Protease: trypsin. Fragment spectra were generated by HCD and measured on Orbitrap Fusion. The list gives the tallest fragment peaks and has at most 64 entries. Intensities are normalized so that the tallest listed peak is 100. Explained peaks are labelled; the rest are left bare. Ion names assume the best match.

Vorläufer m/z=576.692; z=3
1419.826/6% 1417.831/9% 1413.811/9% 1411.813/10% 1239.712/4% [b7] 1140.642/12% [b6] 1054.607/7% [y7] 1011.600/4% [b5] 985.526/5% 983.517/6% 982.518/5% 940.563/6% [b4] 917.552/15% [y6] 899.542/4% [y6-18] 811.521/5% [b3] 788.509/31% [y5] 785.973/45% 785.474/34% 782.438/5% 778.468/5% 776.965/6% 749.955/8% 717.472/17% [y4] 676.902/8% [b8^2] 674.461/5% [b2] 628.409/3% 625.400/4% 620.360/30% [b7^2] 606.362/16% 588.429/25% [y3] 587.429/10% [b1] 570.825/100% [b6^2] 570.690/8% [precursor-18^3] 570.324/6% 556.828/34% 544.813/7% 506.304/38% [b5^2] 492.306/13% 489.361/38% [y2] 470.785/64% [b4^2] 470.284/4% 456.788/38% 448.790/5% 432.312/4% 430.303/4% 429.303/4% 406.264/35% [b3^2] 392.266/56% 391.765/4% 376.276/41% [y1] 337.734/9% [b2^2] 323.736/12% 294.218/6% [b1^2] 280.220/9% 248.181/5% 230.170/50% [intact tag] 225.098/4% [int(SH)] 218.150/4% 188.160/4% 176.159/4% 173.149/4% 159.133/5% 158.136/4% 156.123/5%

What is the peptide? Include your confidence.
(+229.16)-K(+229.16)SHEAEVLK(+229.16) [very high]